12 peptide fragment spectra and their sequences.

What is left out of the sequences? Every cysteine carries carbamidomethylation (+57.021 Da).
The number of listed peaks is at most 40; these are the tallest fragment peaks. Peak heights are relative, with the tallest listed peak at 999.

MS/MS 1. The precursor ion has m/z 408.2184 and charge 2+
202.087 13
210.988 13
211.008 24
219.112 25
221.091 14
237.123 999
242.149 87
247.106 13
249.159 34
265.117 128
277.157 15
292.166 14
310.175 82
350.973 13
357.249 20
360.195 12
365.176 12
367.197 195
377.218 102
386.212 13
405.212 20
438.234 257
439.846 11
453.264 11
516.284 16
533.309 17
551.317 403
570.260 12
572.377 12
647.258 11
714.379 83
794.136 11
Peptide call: TYLAGYK - 0.95
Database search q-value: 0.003
Fragment matches:
221.091 internal GY
237.123 a2
242.149 internal LAG
247.106 b2-18
265.117 b2
292.166 y2-18
310.175 y2
367.197 y3
405.212 internal YLAG
438.234 y4
551.317 y5
714.379 y6

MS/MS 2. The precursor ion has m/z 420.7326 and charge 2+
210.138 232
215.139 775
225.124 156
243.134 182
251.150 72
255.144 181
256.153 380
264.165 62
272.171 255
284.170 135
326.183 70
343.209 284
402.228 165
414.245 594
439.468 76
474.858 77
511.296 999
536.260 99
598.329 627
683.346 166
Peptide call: ELSPAAPR - 0.95
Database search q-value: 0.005
Fragment matches:
215.139 a2
225.124 b2-18
243.134 b2
255.144 y2-17
256.153 y5(2+)
272.171 y2
326.183 y3-17
343.209 y3
414.245 y4
511.296 y5
598.329 y6

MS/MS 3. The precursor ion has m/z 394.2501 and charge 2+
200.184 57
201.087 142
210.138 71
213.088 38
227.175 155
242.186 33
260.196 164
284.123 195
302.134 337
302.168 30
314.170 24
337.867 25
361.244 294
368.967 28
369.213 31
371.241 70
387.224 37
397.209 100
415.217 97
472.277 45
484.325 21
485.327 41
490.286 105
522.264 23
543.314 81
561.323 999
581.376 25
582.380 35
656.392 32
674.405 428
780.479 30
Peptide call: LLAETLK - 0.95
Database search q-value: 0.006
Fragment matches:
201.087 internal AE
227.175 b2
242.186 y2-18
260.196 y2
284.123 internal AET-18
302.134 internal AET
314.170 internal LAE
361.244 y3
415.217 internal LAET
472.277 y4-18
490.286 y4
543.314 y5-18
561.323 y5
656.392 y6-18
674.405 y6

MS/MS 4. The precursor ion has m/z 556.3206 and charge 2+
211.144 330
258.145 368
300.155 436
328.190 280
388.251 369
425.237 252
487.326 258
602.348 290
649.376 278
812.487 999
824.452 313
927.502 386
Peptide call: LADPIDVLQK - 0.90
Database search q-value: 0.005
Fragment matches:
211.144 internal PI
258.145 y2-17
300.155 b3
388.251 y3
425.237 internal PIDV
487.326 y4
602.348 y5
812.487 y7
927.502 y8

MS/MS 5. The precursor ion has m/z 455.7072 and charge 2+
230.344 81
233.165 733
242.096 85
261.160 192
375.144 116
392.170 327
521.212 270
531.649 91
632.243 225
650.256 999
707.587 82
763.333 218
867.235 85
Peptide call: FLEEGCR - 0.90
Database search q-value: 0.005
Fragment matches:
233.165 a2
261.160 b2
375.144 y3-17
392.170 y3
521.212 y4
632.243 y5-18
650.256 y5
763.333 y6

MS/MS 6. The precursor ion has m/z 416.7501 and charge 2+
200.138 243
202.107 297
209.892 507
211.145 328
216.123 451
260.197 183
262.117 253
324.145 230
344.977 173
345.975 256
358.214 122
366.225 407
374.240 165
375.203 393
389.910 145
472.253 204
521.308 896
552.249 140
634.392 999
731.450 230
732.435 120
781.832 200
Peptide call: TPLFNIK - 0.95
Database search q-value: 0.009
Fragment matches:
211.145 internal PL
260.197 y2
262.117 internal FN
358.214 internal PLF
366.225 y6(2+)
374.240 y3
375.203 internal LFN
472.253 internal PLFN
521.308 y4
634.392 y5
731.450 y6

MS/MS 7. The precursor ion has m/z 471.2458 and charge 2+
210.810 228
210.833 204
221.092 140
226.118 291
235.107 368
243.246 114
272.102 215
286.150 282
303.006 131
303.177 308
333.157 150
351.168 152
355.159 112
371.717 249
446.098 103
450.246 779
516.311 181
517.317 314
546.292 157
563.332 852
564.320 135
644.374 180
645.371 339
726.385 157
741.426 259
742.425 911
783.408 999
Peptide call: GTGYLFQR - 0.95
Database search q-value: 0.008
Fragment matches:
221.092 internal GY
286.150 y2-17
303.177 y2
450.246 y3
563.332 y4
726.385 y5
783.408 y6

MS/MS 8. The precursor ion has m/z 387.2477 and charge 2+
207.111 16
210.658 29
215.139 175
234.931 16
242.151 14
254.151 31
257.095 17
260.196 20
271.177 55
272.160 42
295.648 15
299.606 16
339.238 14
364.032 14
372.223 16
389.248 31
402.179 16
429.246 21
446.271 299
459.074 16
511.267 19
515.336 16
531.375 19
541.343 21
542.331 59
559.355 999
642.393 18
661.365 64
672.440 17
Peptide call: TILGTLR - 0.85; other - 0.15
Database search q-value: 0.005
Fragment matches:
215.139 b2
254.151 internal LGT-18
271.177 y2-17
272.160 internal LGT
372.223 y3-17
389.248 y3
429.246 y4-17
446.271 y4
541.343 y5-18
542.331 y5-17
559.355 y5
672.440 y6

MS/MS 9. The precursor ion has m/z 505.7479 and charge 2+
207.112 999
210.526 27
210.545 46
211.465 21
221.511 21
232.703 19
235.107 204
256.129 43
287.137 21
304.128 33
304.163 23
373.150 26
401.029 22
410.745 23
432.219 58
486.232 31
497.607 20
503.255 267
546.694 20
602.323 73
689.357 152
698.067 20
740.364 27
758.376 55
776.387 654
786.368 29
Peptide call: SFSSVAQER - 0.99
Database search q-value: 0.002
Fragment matches:
207.112 a2
235.107 b2
287.137 y2-17
304.128 b3-18
304.163 y2
432.219 y3
486.232 y4-17
503.255 y4
602.323 y5
689.357 y6
758.376 y7-18
776.387 y7

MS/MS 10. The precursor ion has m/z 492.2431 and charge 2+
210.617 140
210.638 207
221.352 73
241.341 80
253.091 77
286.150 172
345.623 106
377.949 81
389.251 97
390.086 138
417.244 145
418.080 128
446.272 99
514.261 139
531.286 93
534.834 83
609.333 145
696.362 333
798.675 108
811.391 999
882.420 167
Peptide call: TADSGYLTR - 0.95
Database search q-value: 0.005
Fragment matches:
389.251 y3
609.333 y5
696.362 y6
811.391 y7
882.420 y8

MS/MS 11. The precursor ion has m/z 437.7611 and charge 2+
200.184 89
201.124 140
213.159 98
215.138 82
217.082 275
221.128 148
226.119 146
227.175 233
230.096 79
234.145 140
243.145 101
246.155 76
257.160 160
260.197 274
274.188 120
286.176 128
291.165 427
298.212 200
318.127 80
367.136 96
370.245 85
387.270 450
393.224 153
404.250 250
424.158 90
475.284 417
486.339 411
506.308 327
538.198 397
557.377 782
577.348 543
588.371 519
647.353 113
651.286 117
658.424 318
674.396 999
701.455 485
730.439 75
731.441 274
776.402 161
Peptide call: VTPALFAR - 0.90
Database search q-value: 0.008
Fragment matches:
201.124 b2
246.155 y2
393.224 y3
506.308 y4
577.348 y5
674.396 y6

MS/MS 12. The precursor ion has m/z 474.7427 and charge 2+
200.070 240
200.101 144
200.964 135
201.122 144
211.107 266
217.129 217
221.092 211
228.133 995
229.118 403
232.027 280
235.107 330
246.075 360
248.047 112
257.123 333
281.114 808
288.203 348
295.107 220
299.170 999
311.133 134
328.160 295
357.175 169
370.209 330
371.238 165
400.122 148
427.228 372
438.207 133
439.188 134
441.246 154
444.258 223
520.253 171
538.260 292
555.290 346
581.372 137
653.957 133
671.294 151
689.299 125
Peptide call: VQAAGQLDF - 0.85; other - 0.15
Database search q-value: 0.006
Fragment matches:
200.101 internal QA
201.122 internal LD-28
211.107 b2-17
228.133 b2
229.118 internal LD
257.123 internal AGQ
281.114 y2
299.170 b3
328.160 internal QAAG
357.175 internal QLD
370.209 b4
427.228 b5
538.260 b6-17
555.290 b6

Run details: The study covers Synechococcus sp. and Picosynechococcus sp. PCC 7002. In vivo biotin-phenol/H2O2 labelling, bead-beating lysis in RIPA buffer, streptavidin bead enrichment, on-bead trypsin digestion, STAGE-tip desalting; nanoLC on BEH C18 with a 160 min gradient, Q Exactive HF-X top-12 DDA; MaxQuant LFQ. Conditions of this sample: strain: PCC 7002; material: cells; medium: A+ medium, 37 °C, continuous light; treatment: biotin-phenol 2.5 mM 30 min then H2O2 10 mM 1 min (APEX2 labelling); extract: streptavidin enrichment of biotinylated proteins, on-bead trypsin digest. Peptides were generated by digestion with trypsin. Instrument: Q Exactive HF-X. Fragments with a clear isotope pattern were recalculated as singly charged ions.